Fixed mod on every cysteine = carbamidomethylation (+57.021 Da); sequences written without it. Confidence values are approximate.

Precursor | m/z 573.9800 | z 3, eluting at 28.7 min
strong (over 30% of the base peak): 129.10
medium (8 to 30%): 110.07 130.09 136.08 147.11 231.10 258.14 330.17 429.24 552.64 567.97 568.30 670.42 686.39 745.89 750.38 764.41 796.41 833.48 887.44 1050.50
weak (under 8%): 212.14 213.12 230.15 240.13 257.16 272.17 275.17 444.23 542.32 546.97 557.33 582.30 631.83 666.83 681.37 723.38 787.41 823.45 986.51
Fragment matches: y_1 at 147.11; y_2 at 275.17; y_7 at 750.38; y_8 at 887.44; y_8(2+) at 444.23; y_9 at 1050.50; y_10(2+) at 582.30; y_11(2+) at 631.83; y_12(2+) at 681.37; y_13(2+) at 745.89; y_14(2+) at 796.41; b_2 at 230.15; b_5 at 557.33; b_6 at 670.42; b_7 at 833.48; b_12(2+) at 666.83; b_13(2+) at 723.38; b_14(2+) at 787.41; y_1-H2O at 129.10; y_1-NH3 at 130.09; y_2-H2O at 257.16; y_2-NH3 at 258.14; y_7-CH4SO at 686.39; y_8-CH4SO at 823.45; y_9-CH4SO at 986.51; y_14-CH4SO(2+) at 764.41; b_2-H2O at 212.14; b_2-NH3 at 213.12; precursor-CH4SO(3+) at 552.64; precursor-H2O(3+) at 567.97; precursor-NH3(3+) at 568.30; internal TE at 231.10; internal TEV at 330.17; internal TEVV at 429.24; imm H at 110.07; imm Y at 136.08
Peptide matches:
1. KTEVVIYHGM[Oxidation]SALQK 90%
Formula: C76H126N20O23S | Theoretical neutral mass: 1718.9025 Da | Precursor error: +9.1 ppm | Matched intensity: 95% | Backbone bonds with an ion: 11 of 14 | Species: Homo sapiens | Measured neutral mass: 1718.918 Da | Order not shown by the fragments: G9-A12

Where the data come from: The sample was prepared from Homo sapiens. Peptides were generated by digestion with trypsin. Fragmentation was done with HCD.